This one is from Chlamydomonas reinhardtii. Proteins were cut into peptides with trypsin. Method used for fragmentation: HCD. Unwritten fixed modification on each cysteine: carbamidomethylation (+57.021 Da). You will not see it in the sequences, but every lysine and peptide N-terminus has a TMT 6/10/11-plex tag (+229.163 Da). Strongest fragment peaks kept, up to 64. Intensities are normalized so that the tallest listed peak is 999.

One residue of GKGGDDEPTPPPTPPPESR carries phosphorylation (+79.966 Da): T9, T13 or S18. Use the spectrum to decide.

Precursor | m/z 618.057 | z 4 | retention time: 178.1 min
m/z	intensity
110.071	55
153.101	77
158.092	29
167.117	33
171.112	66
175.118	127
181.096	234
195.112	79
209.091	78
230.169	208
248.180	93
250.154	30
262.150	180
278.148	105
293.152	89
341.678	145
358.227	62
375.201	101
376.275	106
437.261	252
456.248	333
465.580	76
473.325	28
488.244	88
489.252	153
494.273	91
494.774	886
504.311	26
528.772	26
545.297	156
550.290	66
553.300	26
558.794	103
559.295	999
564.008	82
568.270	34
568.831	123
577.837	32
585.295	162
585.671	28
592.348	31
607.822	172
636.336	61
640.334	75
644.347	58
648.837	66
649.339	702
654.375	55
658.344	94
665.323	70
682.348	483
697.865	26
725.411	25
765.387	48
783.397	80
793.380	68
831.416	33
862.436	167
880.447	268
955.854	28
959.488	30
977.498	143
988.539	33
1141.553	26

T9 bears the modification, and the peptide is GKGGDDEPT[+79.9663]PPPTPPPESR. Modification at T9 explains y9++ at 489.252, y8 at 880.447 and y9 at 977.498; modification at T13 does not. Putting the modification on T9 matches y2 at 262.150, y6 at 682.348 and y8 at 880.447; putting it on S18 does not.

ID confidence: secure
Ion assignments:
* 158.092 = y1-NH3
* 167.117 = internal PP-CO
* 175.118 = y1
* 195.112 = internal PP
* 230.169 = tag ion
* 262.150 = y2
* 293.152 = y5++
* 341.678 = y6++
* 437.261 = b5++
* 488.244 = y4
* 489.252 = y9++
* 494.774 = b6++
* 528.772 = y10-H2O++
* 550.290 = b7-H2O++
* 559.295 = b7++
* 568.270 = y5-NH3
* 585.295 = y5
* 607.822 = b8++
* 649.339 = b9-H3PO4++
* 665.323 = y6-NH3
* 682.348 = y6
* 697.865 = b10-H3PO4++
* 765.387 = y7-H2O
* 783.397 = y7
* 862.436 = y8-H2O
* 880.447 = y8
* 959.488 = y9-H2O
* 977.498 = y9
* 988.539 = b6